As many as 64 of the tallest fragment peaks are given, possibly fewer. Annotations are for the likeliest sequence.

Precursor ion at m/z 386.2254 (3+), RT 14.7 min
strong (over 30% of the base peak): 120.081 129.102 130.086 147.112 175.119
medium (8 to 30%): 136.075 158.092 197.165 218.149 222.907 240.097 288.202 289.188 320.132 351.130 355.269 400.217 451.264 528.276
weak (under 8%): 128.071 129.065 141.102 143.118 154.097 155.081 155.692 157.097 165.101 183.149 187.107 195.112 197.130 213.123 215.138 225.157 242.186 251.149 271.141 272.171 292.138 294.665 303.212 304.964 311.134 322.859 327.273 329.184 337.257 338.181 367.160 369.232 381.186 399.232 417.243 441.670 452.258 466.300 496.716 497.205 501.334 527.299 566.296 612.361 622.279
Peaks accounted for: y1-H2O = 129.102, y1-NH3 = 130.086, y1 = 147.112, y2 = 218.149, b2-NH3 = 225.157, b2 = 242.186, QAA internal = 271.141, y3 = 289.188, a3 = 327.273, b3-H2O = 337.257, b3 = 355.269, y4-H2O = 399.232, y4-NH3 = 400.217, y4 = 417.243, b4-H2O = 466.300, y5-NH3 = 528.276, b5 = 612.361
Assignment: KILEQQQAAK [firm]
Modifications: none
Elemental formula: C50H89N15O16
Precursor mass error: -5.9 ppm
Intensity explained: 44%
Backbone bonds with an ion: 7 of 9
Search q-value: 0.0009
Neutral mass: 1155.654 Da
Order not shown by the fragments: K1-I2, E4-Q5

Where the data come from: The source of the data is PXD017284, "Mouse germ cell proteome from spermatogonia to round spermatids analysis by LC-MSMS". Taxon: Mus musculus. The sample: material: male germ cells; fraction: fraction 2. The proteins had been digested by trypsin. Acquisition details: instrument Q Exactive HF, fragmentation HCD.